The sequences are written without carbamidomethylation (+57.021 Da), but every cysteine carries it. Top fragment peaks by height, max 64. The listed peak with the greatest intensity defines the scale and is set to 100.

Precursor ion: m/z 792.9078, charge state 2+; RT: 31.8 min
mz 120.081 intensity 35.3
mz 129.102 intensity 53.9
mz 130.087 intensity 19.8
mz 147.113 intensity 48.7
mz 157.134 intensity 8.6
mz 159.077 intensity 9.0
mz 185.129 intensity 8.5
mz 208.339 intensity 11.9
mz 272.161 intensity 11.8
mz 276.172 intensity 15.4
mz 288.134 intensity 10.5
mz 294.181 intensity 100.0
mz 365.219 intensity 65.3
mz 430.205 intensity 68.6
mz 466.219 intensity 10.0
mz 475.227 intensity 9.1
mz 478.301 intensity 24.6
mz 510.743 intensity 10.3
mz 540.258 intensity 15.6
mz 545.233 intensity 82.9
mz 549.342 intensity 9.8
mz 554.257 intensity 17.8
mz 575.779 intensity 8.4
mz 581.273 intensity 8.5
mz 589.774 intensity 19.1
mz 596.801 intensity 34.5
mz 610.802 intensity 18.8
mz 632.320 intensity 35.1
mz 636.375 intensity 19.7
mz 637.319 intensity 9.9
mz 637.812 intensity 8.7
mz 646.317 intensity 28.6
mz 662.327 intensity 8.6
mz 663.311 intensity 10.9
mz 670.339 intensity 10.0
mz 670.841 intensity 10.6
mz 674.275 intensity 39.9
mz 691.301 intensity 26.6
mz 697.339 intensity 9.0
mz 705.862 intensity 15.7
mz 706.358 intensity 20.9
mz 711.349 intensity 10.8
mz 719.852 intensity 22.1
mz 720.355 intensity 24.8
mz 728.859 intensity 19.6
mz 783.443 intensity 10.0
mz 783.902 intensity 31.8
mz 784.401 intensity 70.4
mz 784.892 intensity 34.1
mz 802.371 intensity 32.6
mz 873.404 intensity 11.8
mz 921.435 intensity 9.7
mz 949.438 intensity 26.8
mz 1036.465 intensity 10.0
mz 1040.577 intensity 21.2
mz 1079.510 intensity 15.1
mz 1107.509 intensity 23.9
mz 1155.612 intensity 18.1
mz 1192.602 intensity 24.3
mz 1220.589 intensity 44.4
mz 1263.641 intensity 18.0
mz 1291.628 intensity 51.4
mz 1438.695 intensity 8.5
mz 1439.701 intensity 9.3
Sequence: RASDDEKFSALAFK
Probability correct: 0.99
Modified residues: none
Elemental formula: C70H109N19O23
Calculated monoisotopic mass: 1583.7944 Da
Precursor error: +4.2 ppm
Intensity explained: 73%
Bonds covered: 10 of 13
Neutral mass: 1583.801 Da
Assigned peaks: F immonium = 120.081; y1-H2O = 129.102; y1-NH3 = 130.087; y1 = 147.113; internal AL-CO = 157.134; internal AS = 159.077; internal AL = 185.129; internal SAL = 272.161; y2-H2O = 276.172; y2 = 294.181; y3 = 365.219; b4 = 430.205; b8-H2O++ = 466.219; b8++ = 475.227; y4 = 478.301; b5 = 545.233; y5 = 549.342; b10++ = 554.257; b11++ = 610.802; y6 = 636.375; b12-H2O++ = 637.319; b12-NH3++ = 637.812; b12++ = 646.317; b6 = 674.275; b13++ = 719.852; b13++ isotope = 720.355; y7 = 783.443; prec-H2O++ = 783.902; b7 = 802.371; b8 = 949.438; b9 = 1036.465; y9 = 1040.577; a10 = 1079.510; b10 = 1107.509; y10 = 1155.612; a11 = 1192.602; b11 = 1220.589; a12 = 1263.641; b12 = 1291.628; b13 = 1438.695; b13 isotope = 1439.701

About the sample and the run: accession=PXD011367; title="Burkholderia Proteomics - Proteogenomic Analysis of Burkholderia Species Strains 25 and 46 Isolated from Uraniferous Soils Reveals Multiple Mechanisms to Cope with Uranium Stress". The sample was sourced from Burkholderia sp. H5.7(2011). Two Burkholderia strains isolated from uranium-contaminated soil were grown in microcosms with or without uranyl nitrate to study how they cope with uranium stress. Cell proteomes from treated and untreated cultures at day 1, the time of maximum uranium depletion, were compared by label-free shotgun proteomics alongside genome sequencing. Experimental condition: strain: SRS-46; genome: SAMN08567954; material: cells; treatment: untreated (no uranium); dose: 0 µM uranium; time: 1 day; medium: 4 M medium with 0.04% yeast extract. Cleavage enzyme: trypsin. Acquired on Q Exactive.